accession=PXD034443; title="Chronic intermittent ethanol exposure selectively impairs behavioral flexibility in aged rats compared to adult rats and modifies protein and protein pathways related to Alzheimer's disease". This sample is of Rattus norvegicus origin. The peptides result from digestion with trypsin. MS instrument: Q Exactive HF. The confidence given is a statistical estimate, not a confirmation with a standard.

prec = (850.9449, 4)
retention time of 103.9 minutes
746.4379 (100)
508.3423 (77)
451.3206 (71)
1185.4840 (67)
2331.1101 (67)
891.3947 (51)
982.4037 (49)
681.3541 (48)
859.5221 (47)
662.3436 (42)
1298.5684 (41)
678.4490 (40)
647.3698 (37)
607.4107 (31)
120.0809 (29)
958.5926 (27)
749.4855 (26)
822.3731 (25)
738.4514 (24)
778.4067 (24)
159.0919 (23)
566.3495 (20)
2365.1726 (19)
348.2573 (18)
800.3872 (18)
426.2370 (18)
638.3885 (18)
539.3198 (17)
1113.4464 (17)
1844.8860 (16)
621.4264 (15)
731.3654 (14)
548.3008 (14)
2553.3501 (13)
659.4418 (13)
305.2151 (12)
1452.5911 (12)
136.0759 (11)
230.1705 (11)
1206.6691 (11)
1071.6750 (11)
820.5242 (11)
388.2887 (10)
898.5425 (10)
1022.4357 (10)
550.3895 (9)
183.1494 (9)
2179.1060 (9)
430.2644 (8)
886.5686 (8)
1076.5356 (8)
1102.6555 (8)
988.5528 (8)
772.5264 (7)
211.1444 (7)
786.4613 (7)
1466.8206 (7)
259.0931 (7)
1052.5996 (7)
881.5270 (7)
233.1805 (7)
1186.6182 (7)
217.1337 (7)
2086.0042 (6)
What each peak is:
imm. F 120.0809
tag ion 305.2151
int(PLSQ) 426.2370
y1 451.3206
y2 508.3423
y8^2 539.3198
y3 621.4264
int(PLSQIV) 638.3885
b3 662.3436
y4 678.4490
y5 749.4855
y6 820.5242
b4 822.3731
b5 982.4037
y17^2 1052.5996
b6 1113.4464
y9 1206.6691
y11 1466.8206
Proposed sequence: (tmtpro)-NNEC(cam)C(cam)MAIPLSQIVFIEEQAAGIGK(tmtpro)
Match probability: 98%
Modifications: a TMTpro tag on the N-terminus, carbamidomethylation on C4, carbamidomethylation on C5 and a TMTpro tag on K25; Chemical formula: C135[13C]14H244N34[15N]4O45S3; Calculated monoisotopic mass: 3399.7486 Da; Mass error: +0.6 ppm; Intensity explained: 34%; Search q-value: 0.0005